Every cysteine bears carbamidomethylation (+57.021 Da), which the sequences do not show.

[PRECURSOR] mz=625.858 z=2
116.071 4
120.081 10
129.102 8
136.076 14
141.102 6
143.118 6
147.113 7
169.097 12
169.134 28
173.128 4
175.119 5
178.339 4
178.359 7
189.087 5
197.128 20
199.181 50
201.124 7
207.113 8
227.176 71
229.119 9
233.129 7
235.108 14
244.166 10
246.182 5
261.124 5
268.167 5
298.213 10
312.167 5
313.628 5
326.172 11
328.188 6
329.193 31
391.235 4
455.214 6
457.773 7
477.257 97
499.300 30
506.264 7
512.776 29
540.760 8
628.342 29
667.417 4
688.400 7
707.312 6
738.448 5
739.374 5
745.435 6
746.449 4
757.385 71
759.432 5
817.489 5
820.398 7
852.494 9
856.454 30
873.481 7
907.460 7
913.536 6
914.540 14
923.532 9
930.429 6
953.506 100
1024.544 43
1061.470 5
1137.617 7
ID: LLAPVEEGLPGR - 0.99
Mods: none; Calculated mass: 1249.7030 Da; Cleavages seen: 8 of 11; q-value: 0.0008; Observed mass: 1249.701 Da; Residues whose order the peaks leave open: G8-L9, P10-G11
Fragment matches: {"y1": 175.119, "y3": 329.193, "y5": 499.300, "y6": 628.342, "y7": 757.385, "y8": 856.454, "y9": 953.506, "y9^2+": 477.257, "y10": 1024.544, "y10^2+": 512.776, "b2": 227.176, "b3": 298.213, "y3-17": 312.167, "y7-18": 739.374, "a2": 199.181, "internal-AP-28": 141.102, "internal-AP": 169.097, "internal-PV-28": 169.134, "internal-PV": 197.128, "internal-VE-28": 201.124, "internal-VE": 229.119, "internal-APV": 268.167, "internal-PVE": 326.172, "internal-PVEE": 455.214}

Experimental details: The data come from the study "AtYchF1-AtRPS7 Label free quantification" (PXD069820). Sample source (organism): Arabidopsis thaliana. Digested with trypsin. For these measurements the instrument was Orbitrap Fusion Lumos and fragmentation was done by HCD.